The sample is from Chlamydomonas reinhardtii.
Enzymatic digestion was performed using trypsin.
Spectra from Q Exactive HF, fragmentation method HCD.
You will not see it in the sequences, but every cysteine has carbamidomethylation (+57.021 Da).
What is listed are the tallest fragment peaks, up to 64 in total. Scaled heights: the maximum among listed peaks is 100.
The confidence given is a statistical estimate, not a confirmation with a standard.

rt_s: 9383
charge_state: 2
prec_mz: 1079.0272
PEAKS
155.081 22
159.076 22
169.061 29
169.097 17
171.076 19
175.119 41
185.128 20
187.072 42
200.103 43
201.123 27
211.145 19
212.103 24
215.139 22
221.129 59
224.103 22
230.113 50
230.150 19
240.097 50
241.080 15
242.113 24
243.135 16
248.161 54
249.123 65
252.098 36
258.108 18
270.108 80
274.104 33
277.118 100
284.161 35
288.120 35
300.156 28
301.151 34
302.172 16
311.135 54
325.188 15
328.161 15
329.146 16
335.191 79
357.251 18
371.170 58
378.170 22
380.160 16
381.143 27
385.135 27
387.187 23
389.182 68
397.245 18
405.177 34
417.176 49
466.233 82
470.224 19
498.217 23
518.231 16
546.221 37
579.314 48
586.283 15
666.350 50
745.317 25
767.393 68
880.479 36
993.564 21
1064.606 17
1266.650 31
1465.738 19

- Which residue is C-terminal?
  K, that is, lysine.

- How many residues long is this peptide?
  It contains 20 residues.

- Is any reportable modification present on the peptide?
  No modifications to list.

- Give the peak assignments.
  248.161 (y2 +TK), 335.191 (y3 +S), 466.233 (y4 +M), 579.314 (y5 +L), 666.350 (y6 +S), 767.393 (y7 +T), 880.479 (y8 +L), 993.564 (y9 +L), 1064.606 (y10 +A), 1266.650 (y12 +SD), 1465.738 (y14 +AQ), 187.072 (b2 +EG), 288.120 (b3 +T), 230.150 (y2-H2O), 169.061 (b2-H2O), 270.108 (b3-H2O), 417.176 (b4-H2O), 546.221 (b5-H2O), 745.317 (b7-H2O), 159.076 (a2), 274.104 (internal-SDA), 284.161 (internal-LTS-H2O), 300.156 (internal-DAL), 302.172 (internal-LTS), 311.135 (internal-EQA-H2O), 328.161 (internal-QAQ), 329.146 (internal-EQA), 387.187 (internal-SDAL), 405.177 (internal-FEQ)

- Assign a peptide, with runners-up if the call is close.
  EGTFEQAQSDALLTSLMSTK
Confidence: 0.99

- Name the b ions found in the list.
  b2 and b3.